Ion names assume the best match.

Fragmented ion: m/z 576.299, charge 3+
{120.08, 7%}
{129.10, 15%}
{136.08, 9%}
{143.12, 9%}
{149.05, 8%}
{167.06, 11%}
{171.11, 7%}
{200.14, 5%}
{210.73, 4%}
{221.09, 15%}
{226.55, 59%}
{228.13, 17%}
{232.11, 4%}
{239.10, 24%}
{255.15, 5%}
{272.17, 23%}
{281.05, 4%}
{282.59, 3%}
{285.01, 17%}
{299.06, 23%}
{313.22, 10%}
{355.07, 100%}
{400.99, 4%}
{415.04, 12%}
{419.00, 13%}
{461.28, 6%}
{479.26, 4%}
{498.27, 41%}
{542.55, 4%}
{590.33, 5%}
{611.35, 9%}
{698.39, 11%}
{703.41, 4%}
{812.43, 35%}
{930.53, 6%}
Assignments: y1-H2O at 129.10, imm(Y) at 136.08, a2 at 200.14, b2 at 228.13, y4 at 461.28, y5 at 590.33, y6 at 703.41, y8 at 930.53
Best candidate: LNAM(+15.99)STYNILEASRK (very likely)
Mods: oxidation on M4 | Molecular formula: C73H123N21O25S | Theoretical neutral mass: 1725.8720 Da | Intensity explained: 12% | Bond coverage: 5 of 14 | From protein: NAD-binding protein (FOMPIDRAFT_50484, S8F9A1) | Order taken from the database: L1-N2, A3-Y7, N8-I9, A12-K15
Probably co-isolated: LGGINSIPEPR/2 at m/z 576.82, with b2 at 171.11, y2 at 272.17, y4 at 498.27, y5 at 611.35, y6 at 698.39, y7 at 812.43

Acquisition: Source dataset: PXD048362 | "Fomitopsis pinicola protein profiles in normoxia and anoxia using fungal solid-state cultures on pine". Origin (species): Fomitopsis pinicola. Digest: trypsin. The spectra were recorded on Orbitrap Exploris 480.